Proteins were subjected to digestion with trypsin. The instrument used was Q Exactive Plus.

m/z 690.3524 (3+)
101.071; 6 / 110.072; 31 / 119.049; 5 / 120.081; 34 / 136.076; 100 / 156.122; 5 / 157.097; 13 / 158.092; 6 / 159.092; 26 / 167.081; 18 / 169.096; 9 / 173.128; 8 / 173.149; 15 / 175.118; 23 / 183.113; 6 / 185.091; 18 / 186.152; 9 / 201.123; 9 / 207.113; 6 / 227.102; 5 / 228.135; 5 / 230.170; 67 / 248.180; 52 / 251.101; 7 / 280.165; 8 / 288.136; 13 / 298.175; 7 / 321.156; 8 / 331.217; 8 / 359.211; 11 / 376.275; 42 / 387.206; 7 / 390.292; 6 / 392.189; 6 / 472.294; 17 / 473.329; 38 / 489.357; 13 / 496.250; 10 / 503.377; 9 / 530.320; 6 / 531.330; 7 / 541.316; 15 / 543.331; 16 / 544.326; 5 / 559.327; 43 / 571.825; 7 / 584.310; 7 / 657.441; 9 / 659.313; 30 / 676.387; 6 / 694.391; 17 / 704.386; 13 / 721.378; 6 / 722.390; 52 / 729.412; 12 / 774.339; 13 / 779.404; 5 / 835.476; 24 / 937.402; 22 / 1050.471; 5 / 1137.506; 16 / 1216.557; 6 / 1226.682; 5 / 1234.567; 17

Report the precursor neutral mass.
The value is 2068.035 Da, the product of (m/z − 1.00728) and 3.

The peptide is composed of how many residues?
Residues: 15.

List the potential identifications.
[+229.1629]-ELSYLPSLYDYSAYR (confidence 99%)

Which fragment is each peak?
m/z 136.076: imm Y
m/z 157.097: PS-CO internal
m/z 158.092: y1-NH3
m/z 167.081: PS-H2O internal
m/z 173.128: LS-CO internal
m/z 175.118: y1
m/z 183.113: LS-H2O internal
m/z 185.091: PS internal
m/z 201.123: LS internal
m/z 230.170: whole tag
m/z 251.101: SY internal
m/z 280.165: LPS-H2O internal
m/z 298.175: LPS internal
m/z 321.156: y2-NH3
m/z 331.217: a1
m/z 359.211: b1
m/z 392.189: y3-NH3
m/z 472.294: b2
m/z 496.250: y4
m/z 531.330: a3
m/z 541.316: b3-H2O
m/z 559.327: b3
m/z 659.313: y5
m/z 694.391: a4
m/z 704.386: b4-H2O
m/z 722.390: b4
m/z 774.339: y6
m/z 835.476: b5
m/z 937.402: y7
m/z 1216.557: y10-H2O
m/z 1234.567: y10

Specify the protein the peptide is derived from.
Complement component C7 (C7, Q29RQ1), residues 279 to 293.